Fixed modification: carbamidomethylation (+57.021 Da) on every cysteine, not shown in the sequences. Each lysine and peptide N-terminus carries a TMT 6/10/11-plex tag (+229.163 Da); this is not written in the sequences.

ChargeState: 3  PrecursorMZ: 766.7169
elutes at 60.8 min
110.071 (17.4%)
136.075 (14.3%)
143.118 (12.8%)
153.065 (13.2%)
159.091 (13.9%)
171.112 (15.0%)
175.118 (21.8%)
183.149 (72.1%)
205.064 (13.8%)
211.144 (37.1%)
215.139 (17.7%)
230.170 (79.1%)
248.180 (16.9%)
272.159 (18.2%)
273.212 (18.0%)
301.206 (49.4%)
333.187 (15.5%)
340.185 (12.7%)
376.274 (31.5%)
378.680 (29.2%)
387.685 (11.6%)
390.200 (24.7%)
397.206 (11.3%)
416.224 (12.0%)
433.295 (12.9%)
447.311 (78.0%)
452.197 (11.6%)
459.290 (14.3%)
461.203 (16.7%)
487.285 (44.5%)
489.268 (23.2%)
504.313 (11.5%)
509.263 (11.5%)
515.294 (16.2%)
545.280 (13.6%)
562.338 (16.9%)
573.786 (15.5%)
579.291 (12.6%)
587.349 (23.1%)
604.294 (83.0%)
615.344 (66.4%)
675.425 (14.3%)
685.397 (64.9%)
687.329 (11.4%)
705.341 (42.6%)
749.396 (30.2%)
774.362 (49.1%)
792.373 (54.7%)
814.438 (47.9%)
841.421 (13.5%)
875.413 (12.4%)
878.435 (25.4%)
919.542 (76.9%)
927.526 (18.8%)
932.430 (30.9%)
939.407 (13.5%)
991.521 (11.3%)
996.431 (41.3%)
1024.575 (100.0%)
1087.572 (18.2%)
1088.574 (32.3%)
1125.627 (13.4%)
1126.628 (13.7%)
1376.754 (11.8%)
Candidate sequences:
  CVDTSM[Oxidation]GLTPLEGLVM[Oxidation]GTR: near certain, 99%
PTMs: oxidation on M6 and oxidation on M16
Molecular formula: C92[13C]4H165N24[15N]O33S3
Monoisotopic mass: 2297.1268 Da
Mass error: +0.9 ppm
Cleavages seen: 14 of 18
Observed mass: 2297.129 Da
Labelled peaks:
- 175.118: y1
- 333.187: y3
- 579.291: y5
- 749.396: y7
- 878.435: y8
- 991.521: y9
- 1088.574: y10
- 390.200: b1
- 489.268: b2
- 604.294: b3
- 705.341: b4
- 792.373: b5
- 939.407: b6
- 996.431: b7
- 416.224: y4-CH4SO
- 515.294: y5-CH4SO
- 685.397: y7-CH4SO
- 814.438: y8-CH4SO
- 927.526: y9-CH4SO
- 1024.575: y10-CH4SO
- 1125.627: y11-CH4SO
- 687.329: b4-H2O
- 774.362: b5-H2O
- 875.413: b6-CH4SO
- 932.430: b7-CH4SO
- 272.159: int(GLT)
- 340.185: int(PLE)
- 397.206: int(PLEG)
- 230.170: tag ion
- 1126.628: y11-CH4SO+i
Probable second peptide in the scan: AWQPFLDAK/2 at m/z 767.44, with y1 376.274, y2 447.311, b2 487.285, y3 562.338, b3 615.344, y4 675.425, y6 919.542, b7 1087.572

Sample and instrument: Digestion enzyme: trypsin.